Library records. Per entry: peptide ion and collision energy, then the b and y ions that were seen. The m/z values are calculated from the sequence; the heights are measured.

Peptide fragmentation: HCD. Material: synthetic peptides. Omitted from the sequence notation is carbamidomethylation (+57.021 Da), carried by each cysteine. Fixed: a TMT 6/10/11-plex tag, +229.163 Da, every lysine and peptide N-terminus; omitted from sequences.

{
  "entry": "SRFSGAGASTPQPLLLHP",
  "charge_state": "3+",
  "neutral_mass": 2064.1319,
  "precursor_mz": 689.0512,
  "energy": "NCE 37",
  "mass": [116.071,253.130,366.214,446.746,482.264,525.780,576.304,624.830,688.860,723.391,737.386,793.928,850.470,907.012,914.546,1151.601,1376.712],
  "RelativeIntensity": [3,14,1,2,5,6,45,2,100,2,9,35,16,4,1,6,5],
  "annotation": ["y1","y2","y3","b7²⁺","b8²⁺","b9²⁺","b10²⁺","b11²⁺","b12²⁺","y15²⁺","b13²⁺","b14²⁺","b15²⁺","b16²⁺","y8","b10","b12"]
}

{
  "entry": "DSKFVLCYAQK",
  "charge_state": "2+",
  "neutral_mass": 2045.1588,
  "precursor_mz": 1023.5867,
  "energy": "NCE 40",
  "mass": [345.197,376.276,432.229,504.334,518.316,574.858,575.371,654.873,736.405,738.435,789.487,851.492,898.465,936.555,1011.549,1035.624,1110.618,1148.708,1257.686,1308.739,1471.802],
  "RelativeIntensity": [34,100,15,47,20,10,50,15,10,24,54,31,32,78,35,59,19,33,15,18,10],
  "annotation": ["b1","y1","b2","y2","b5²⁺","b6²⁺","y3","b7²⁺","b8²⁺","y4","b3","y10²⁺","y5","b4","y6","b5","y7","b6","y8","b7","b8"]
}

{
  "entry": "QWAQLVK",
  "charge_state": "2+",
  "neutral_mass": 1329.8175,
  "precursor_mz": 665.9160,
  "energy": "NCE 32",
  "mass": [358.229,376.276,475.344,544.308,588.428,615.345,716.487,743.404,787.524,856.488,955.556,973.603],
  "RelativeIntensity": [97,100,46,46,29,33,37,52,45,47,52,77],
  "annotation": ["b1","y1","y2","b2","y3","b3","y4","b4","y5","b5","b6","y6"]
}

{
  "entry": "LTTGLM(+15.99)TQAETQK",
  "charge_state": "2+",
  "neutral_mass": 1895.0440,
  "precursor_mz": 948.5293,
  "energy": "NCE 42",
  "mass": [343.254,376.276,444.302,504.334,545.350,602.371,605.382,715.455,734.425,805.462,862.491,933.520,1034.568,1091.597],
  "RelativeIntensity": [100,79,53,38,27,61,46,39,18,19,3,17,9,4],
  "annotation": ["b1","y1","b2","y2","b3","b4","y3","b5","y4","y5","b6","y6","y7","b8"]
}

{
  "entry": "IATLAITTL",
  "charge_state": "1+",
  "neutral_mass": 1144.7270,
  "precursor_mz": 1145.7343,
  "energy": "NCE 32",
  "mass": [343.254,414.291,515.339,628.423,699.460,812.544,913.592,1014.640],
  "RelativeIntensity": [19,21,38,47,100,51,20,4],
  "annotation": ["b1","b2","b3","b4","b5","b6","b7","b8"]
}

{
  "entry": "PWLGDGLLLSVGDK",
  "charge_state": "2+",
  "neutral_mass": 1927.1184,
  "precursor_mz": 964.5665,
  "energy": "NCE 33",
  "mass": [327.223,376.276,491.303,513.302,548.324,626.386,647.393,683.408,734.425,798.435,847.509,855.456,960.593,968.540,1073.677,1081.624,1130.698,1194.708,1245.725,1281.740,1302.747,1380.809,1415.831,1552.857],
  "RelativeIntensity": [2,100,8,34,33,32,14,8,27,56,15,8,10,15,2,12,26,8,3,3,11,2,3,6],
  "annotation": ["b1","y1","y2","b2","y3","b3","y4","b4","y5","b5","y6","b6","y7","b7","y8","b8","y9","b9","y10","b10","y11","b11","y12","b13"]
}

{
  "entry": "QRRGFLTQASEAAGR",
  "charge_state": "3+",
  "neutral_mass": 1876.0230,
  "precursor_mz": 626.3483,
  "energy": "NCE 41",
  "mass": [120.081,175.119,232.140,303.178,335.719,358.229,364.230,374.215,437.764,494.306,503.257,544.830,590.289,608.859,644.378,661.326,682.357,687.894,752.415,760.408,787.934,789.385,823.452,851.963,890.433,1003.517,1150.585,1207.607],
  "RelativeIntensity": [26,100,13,14,6,12,4,82,6,9,17,15,57,17,10,63,13,15,66,6,24,32,8,49,34,10,4,12],
  "annotation": ["Imm-F","y1","y2","y3","b3²⁺","b1","b4²⁺","y4","b5²⁺","b6²⁺","y5","b7²⁺","y6","b8²⁺","b9²⁺","y7","y13²⁺","b10²⁺","b11²⁺","y14²⁺","b12²⁺","y8","b13²⁺","b14²⁺","y9","y10","y11","y12"]
}

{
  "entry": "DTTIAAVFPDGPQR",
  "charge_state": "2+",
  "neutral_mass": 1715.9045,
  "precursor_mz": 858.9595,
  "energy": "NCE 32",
  "mass": [175.119,345.197,446.245,457.252,547.292,660.377,669.331,731.414,802.451,816.400,901.519,915.468,986.505,1048.588,1057.542,1260.667],
  "RelativeIntensity": [8,12,8,100,12,12,5,12,18,5,18,2,2,8,5,8],
  "annotation": ["y1","b1","b2","y4","b3","b4","y6","b5","b6","y7","b7","y8","y9","b8","y10","b10"]
}

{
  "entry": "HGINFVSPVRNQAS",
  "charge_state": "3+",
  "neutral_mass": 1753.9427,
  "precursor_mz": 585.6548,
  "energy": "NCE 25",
  "mass": [106.050,177.087,326.192,367.229,399.727,424.251,429.725,449.261,479.259,492.777,537.335,541.303,575.290,651.378,668.888,674.358,725.909,771.411,789.939,798.446,825.457,858.443,897.514,957.511,984.546],
  "RelativeIntensity": [2,2,38,1,100,1,13,29,1,28,9,1,2,13,1,2,2,38,8,16,3,58,8,8,3],
  "annotation": ["y1","y2","b4²⁺","b1","b5²⁺","b2","y8²⁺","b6²⁺","y9²⁺","b7²⁺","b3","b8²⁺","y5","b4","b10²⁺","y6","b11²⁺","y7","b12²⁺","b5","b13²⁺","y8","b6","y9","b7"]
}